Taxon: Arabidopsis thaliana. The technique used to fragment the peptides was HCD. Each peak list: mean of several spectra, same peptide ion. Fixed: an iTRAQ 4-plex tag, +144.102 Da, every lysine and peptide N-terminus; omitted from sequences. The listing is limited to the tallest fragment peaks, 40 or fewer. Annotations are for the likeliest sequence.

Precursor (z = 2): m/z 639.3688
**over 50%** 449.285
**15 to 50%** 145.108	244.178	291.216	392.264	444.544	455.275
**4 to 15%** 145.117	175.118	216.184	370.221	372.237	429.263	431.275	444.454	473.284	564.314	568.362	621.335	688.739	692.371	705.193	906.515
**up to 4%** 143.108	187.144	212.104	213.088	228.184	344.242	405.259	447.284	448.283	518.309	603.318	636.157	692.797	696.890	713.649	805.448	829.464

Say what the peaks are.
- y1+ +K, 291.216
- y2+ +T, 392.264
- y3+ +G, 449.285
- y4+ +N(+0.98), 564.314
- y5+ +G, 621.335
- y6+ +A, 692.371
- y7+ +L, 805.448
- b1+ +V, 244.178
- b2+ +Q, 372.237
- b3+ +T, 473.284
- y3-H2O+, 431.275
- y5-H2O+, 603.318
- b3-H2O+, 455.275
- b4-H2O+, 568.362
- a1+, 216.184
- a2+, 344.242
- intact tag, 145.108

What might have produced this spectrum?
* VQTLAGN(+0.98)GTK [very high, 99%]

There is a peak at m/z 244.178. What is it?
The signal at m/z 244.178 is annotated b1+: the first residue (V), charge 1+.

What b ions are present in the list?
b1, b2 and b3.

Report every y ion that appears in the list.
y1, y2, y3, y4, y5, y6 and y7.

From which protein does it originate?
Protein SUPPRESSOR OF QUENCHING 1, chloroplastic (SOQ1, Q8VZ10), residues 657 to 666.